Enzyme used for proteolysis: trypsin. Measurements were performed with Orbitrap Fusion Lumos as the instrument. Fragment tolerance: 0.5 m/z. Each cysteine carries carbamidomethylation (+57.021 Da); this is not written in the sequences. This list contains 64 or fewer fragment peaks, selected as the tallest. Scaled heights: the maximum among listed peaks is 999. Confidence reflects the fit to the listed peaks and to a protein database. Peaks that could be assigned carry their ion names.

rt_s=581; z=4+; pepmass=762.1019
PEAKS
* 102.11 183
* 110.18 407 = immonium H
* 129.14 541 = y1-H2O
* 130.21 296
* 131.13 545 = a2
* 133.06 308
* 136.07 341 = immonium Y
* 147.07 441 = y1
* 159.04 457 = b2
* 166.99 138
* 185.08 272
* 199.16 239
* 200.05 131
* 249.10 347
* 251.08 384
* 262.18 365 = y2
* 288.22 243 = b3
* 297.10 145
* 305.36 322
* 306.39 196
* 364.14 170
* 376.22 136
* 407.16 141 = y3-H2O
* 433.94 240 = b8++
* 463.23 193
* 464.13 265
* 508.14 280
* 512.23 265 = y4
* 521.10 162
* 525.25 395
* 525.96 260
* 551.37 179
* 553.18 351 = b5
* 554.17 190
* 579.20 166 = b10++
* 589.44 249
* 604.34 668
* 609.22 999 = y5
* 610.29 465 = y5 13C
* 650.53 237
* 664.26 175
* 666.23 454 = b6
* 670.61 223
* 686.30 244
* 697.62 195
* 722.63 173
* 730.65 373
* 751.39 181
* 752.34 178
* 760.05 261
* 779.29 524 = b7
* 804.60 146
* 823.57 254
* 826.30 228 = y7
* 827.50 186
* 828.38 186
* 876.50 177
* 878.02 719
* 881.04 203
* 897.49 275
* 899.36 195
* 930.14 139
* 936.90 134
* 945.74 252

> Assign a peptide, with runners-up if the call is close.
SAEQHLISMCEDHDRILLAGCPSYDK (near certain)

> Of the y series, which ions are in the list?
y1, y2, y4, y5 and y7.

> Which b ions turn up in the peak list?
b2, b3, b5, b6, b7, b8 and b10.

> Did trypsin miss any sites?
No cut occurred after R15, so the count is 1.

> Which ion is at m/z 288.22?
mz=288.22; ion=b3; description=the first 3 residues (SAE), charge 1+